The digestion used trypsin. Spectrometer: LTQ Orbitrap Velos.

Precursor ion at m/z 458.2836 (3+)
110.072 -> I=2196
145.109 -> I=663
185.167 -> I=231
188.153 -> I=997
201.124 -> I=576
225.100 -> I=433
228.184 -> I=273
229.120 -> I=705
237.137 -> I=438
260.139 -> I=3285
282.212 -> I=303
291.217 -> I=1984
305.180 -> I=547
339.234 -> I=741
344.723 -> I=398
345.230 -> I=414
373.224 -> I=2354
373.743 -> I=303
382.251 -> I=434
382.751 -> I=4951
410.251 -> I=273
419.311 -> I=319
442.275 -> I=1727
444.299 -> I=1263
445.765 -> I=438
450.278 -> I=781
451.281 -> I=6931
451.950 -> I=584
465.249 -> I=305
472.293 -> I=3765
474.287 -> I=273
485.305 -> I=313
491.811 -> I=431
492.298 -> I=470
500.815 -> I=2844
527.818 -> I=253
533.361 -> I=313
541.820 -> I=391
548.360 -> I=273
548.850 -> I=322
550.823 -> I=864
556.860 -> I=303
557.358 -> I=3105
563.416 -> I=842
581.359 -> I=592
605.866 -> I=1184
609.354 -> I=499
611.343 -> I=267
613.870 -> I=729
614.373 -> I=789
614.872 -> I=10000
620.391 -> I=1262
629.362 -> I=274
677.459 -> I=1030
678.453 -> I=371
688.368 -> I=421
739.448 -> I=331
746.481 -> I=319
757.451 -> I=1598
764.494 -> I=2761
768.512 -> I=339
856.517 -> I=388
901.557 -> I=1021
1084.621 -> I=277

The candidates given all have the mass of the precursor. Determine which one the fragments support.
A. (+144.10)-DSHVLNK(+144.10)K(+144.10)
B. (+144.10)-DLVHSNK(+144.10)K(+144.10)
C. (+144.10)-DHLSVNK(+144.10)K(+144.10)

(B)

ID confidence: very high, 99%
Ion assignments:
451.281	y5++
382.751	y4++
472.293	b3
260.139	b1
557.358	y7++
500.815	y6++
764.494	y4
373.224	b2
110.072	imm(H)
291.217	y1
442.275	y5-H2O++
444.299	a3
677.459	y3
901.557	y5
563.416	y2
339.234	y3++
145.109	intact tag
581.359	a4
305.180	b4++
609.354	b4
492.298	y6-NH3++
237.137	int. VH
225.100	int. HS
491.811	y6-H2O++
345.230	a2
541.820	b7++
678.453	y3 isotope
548.850	y7-NH3++
746.481	y4-H2O
282.212	y2++
373.743	y4-H2O++
474.287	int. SNK(+144.10)
611.343	int. HSNK(+144.10)